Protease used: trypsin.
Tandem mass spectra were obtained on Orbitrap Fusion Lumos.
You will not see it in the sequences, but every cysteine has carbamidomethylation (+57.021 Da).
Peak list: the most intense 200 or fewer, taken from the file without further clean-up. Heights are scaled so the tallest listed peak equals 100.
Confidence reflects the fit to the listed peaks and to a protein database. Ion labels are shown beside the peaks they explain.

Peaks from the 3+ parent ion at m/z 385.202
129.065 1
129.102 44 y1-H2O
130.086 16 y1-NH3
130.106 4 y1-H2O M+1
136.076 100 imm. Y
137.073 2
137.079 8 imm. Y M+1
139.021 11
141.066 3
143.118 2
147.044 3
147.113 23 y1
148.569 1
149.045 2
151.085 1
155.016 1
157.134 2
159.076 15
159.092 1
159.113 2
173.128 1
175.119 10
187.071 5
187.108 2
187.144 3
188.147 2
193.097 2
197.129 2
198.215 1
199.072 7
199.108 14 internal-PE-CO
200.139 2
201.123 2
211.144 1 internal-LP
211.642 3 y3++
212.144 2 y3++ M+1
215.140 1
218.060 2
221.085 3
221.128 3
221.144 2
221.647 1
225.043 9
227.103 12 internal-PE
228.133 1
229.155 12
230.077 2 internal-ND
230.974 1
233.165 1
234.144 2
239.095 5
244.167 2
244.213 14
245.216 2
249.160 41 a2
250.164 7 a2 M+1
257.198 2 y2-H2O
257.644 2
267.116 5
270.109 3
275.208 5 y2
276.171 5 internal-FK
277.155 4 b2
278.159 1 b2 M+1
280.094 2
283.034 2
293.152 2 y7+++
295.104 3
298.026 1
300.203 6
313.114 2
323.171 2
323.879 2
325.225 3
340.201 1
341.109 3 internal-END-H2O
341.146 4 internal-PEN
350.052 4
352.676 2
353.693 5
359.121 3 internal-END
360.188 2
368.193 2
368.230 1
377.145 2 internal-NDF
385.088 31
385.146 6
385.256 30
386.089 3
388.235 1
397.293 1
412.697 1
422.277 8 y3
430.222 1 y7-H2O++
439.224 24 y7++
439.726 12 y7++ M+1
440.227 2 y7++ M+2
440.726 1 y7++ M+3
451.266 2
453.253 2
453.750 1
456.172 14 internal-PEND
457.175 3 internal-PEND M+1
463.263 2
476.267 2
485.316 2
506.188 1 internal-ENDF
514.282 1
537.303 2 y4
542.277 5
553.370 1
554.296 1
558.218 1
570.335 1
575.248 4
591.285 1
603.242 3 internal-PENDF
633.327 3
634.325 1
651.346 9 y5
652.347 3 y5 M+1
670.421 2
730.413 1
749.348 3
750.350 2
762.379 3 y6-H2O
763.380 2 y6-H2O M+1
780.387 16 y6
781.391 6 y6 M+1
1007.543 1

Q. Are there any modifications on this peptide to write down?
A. Nope.

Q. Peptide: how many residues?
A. The peptide has 9 residues.

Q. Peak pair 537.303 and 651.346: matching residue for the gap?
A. Difference 114.043, in line with asparagine (N) (residue mass 114.043).

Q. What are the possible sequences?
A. YLPENDFKK (0.99)